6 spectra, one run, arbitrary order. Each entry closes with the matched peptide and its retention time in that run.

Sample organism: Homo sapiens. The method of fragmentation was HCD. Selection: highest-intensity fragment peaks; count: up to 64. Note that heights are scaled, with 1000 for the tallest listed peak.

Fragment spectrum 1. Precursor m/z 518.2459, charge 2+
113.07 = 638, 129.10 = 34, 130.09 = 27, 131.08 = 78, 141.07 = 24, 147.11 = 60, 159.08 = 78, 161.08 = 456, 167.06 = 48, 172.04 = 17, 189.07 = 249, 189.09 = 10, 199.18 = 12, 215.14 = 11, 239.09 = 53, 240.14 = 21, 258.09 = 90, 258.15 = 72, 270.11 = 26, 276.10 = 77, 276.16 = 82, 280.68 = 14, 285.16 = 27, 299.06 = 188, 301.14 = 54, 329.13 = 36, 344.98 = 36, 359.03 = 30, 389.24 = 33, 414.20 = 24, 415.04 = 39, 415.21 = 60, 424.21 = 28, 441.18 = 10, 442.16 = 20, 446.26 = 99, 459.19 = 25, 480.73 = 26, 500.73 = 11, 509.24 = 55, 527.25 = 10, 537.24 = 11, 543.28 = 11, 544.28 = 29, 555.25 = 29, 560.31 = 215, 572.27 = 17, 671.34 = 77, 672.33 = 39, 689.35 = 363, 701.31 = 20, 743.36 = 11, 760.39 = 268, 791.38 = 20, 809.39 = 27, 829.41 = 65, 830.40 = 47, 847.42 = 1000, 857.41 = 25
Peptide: GMSAENGLEK
Est. probability: 0.99
Close rivals: none close
Annotation:
147.11	y1 +K
276.16	y2 +E
389.24	y3 +L
446.26	y4 +G
560.31	y5 +N
689.35	y6 +E
760.39	y7 +A
847.42	y8 +S
424.21	y8^2+
189.07	b2 +GM
276.10	b3 +S
129.10	y1-H2O
130.09	y1-NH3
258.15	y2-H2O
543.28	y5-NH3
671.34	y6-H2O
743.36	y7-NH3
829.41	y8-H2O
830.40	y8-NH3
415.21	y8-H2O^2+
480.73	y9-H2O^2+
258.09	b3-H2O
329.13	b4-H2O
161.08	a2
509.24	precursor-H2O^2+
131.08	internal SA-CO
141.07	internal SA-H2O
159.08	internal SA
285.16	internal NGL
414.20	internal ENGL
RT (min): 24.9

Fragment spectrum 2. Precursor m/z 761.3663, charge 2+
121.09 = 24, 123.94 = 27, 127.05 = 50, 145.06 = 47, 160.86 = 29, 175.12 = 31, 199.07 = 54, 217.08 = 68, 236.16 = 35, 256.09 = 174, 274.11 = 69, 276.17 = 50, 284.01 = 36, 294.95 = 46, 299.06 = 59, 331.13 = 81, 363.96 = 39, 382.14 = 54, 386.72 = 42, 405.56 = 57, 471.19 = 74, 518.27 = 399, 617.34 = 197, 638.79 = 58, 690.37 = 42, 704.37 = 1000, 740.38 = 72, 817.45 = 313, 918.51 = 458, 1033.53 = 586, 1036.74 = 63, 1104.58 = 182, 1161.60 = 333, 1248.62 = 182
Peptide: GSESGADTISVNQTR
Est. probability: 0.99
Close rivals: none close
Annotation:
175.12	y1 +R
276.17	y2 +T
518.27	y4 +NQ
617.34	y5 +V
704.37	y6 +S
817.45	y7 +I
918.51	y8 +T
1033.53	y9 +D
1104.58	y10 +A
1161.60	y11 +G
1248.62	y12 +S
145.06	b2 +GS
274.11	b3 +E
127.05	b2-H2O
256.09	b3-H2O
471.19	b6-H2O
199.07	internal SE-H2O
217.08	internal SE
331.13	internal SGAD
RT (min): 26.3

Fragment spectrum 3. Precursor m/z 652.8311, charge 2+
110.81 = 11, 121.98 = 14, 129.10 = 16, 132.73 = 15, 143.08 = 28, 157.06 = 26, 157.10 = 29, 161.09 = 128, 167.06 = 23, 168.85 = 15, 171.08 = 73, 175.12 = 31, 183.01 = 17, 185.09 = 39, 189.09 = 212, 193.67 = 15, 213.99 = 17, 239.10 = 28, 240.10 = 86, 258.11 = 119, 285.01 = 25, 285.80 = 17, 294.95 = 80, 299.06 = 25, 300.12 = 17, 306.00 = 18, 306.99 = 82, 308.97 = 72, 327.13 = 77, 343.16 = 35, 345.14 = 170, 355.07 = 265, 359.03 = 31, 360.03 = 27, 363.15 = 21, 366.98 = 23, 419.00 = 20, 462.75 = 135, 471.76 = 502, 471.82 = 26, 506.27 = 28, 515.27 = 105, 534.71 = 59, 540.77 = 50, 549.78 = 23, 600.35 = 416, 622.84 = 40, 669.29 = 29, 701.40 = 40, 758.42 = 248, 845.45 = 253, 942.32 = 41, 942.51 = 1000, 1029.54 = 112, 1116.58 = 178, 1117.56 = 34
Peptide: TSSSPSGTPTNLR
Est. probability: 0.99
Close rivals: none close
Annotation:
175.12	y1 +R
600.35	y5
701.40	y6 +T
758.42	y7 +G
845.45	y8 +S
942.51	y9 +P
471.76	y9^2+
1029.54	y10 +S
515.27	y10^2+
1116.58	y11 +S
189.09	b2 +TS
363.15	b4 +SS
462.75	y9-H2O^2+
549.78	y11-H2O^2+
171.08	b2-H2O
258.11	b3-H2O
345.14	b4-H2O
161.09	a2
157.10	internal SP-CO
185.09	internal SP
343.16	internal PSGT
RT (min): 24.1

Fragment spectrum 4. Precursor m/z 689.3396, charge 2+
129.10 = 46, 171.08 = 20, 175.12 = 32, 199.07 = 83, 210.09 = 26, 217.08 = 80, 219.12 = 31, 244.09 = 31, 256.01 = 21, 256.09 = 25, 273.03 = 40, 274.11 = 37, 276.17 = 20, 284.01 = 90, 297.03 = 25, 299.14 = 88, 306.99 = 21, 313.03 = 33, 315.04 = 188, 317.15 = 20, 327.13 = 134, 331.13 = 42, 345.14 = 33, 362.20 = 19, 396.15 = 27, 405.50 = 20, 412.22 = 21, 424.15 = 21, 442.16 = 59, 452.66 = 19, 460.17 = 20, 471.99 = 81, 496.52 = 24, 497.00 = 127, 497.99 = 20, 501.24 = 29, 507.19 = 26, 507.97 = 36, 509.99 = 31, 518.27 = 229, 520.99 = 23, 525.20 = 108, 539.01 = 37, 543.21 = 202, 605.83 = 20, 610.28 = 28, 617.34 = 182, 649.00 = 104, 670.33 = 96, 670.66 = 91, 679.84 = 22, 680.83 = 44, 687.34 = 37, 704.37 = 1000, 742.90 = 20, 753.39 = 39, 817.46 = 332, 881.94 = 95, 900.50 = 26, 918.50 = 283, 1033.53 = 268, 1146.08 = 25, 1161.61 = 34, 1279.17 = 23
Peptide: ESGADTISVNQTR
Est. probability: 0.99
Close rivals: none close
Annotation:
175.12	y1 +R
276.17	y2 +T
518.27	y4 +NQ
617.34	y5 +V
704.37	y6 +S
817.46	y7 +I
918.50	y8 +T
1033.53	y9 +D
217.08	b2 +ES
274.11	b3 +G
345.14	b4 +A
460.17	b5 +D
501.24	y4-NH3
900.50	y8-H2O
199.07	b2-H2O
256.09	b3-H2O
327.13	b4-H2O
442.16	b5-H2O
543.21	b6-H2O
317.15	a4
244.09	internal GAD
331.13	internal SGAD
RT (min): 26.1

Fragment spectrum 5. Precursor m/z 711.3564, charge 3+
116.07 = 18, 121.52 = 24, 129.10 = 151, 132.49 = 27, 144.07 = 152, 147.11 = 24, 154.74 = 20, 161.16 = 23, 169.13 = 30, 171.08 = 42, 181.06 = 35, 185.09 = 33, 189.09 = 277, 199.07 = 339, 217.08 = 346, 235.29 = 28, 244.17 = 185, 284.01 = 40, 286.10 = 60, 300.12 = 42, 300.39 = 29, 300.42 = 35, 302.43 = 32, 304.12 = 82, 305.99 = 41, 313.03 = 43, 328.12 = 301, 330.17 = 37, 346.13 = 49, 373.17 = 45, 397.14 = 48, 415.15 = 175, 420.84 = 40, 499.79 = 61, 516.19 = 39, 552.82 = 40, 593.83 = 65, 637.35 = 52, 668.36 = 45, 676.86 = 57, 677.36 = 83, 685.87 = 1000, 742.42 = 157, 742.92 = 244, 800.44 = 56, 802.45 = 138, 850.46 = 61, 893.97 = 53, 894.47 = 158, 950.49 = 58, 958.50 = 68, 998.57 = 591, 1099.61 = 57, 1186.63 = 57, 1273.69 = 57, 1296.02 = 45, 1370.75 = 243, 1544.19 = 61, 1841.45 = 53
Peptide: DTESTDLPSSTPVANSGTKPK
Est. probability: 0.99
Close rivals: none close
Annotation:
147.11	y1 +K
244.17	y2 +P
802.45	y8
998.57	y10 +PV
499.79	y10^2+
1099.61	y11 +T
1186.63	y12 +S
593.83	y12^2+
1273.69	y13 +S
637.35	y13^2+
1370.75	y14 +P
685.87	y14^2+
742.42	y15^2+ +L
850.46	y17^2+ +TD
893.97	y18^2+ +S
958.50	y19^2+ +E
217.08	b2 +DT
346.13	b3 +E
129.10	y1-H2O
676.86	y14-H2O^2+
677.36	y14-NH3^2+
199.07	b2-H2O
328.12	b3-H2O
415.15	b4-H2O
516.19	b5-H2O
189.09	a2
185.09	internal PS
286.10	internal STD-H2O
304.12	internal STD
330.17	internal TDL
373.17	internal PSST
742.92	y15^2+ 13C
RT (min): 28.4

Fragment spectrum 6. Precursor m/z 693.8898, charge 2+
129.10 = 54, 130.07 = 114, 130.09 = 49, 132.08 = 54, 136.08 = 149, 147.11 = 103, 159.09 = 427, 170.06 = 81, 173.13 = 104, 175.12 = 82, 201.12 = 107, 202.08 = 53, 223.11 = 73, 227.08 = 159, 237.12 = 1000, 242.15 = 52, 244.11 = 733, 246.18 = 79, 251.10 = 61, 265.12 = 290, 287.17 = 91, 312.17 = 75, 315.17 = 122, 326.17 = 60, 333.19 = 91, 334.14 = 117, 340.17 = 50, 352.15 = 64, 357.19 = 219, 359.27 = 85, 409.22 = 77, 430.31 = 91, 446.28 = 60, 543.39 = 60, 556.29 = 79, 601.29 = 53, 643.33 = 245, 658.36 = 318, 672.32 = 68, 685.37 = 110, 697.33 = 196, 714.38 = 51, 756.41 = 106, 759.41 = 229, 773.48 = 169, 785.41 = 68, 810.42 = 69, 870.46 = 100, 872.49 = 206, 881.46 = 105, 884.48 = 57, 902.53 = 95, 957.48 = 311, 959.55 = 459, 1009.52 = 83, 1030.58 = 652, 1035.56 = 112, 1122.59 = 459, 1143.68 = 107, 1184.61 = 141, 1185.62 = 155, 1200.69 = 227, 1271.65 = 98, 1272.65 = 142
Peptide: WGIAGETELALVK
Est. probability: 0.99
Close rivals: none close
Annotation:
147.11	y1 +K
246.18	y2 +V
359.27	y3 +L
430.31	y4 +A
543.39	y5 +L
773.48	y7 +TE
902.53	y8 +E
959.55	y9 +G
1030.58	y10 +A
1143.68	y11 +I
1200.69	y12 +G
244.11	b2 +WG
357.19	b3 +I
957.48	b9
129.10	y1-H2O
130.09	y1-NH3
697.33	b7-H2O
685.37	precursor-NH3^2+
242.15	internal GIA
159.09	imm W
RT (min): 53.9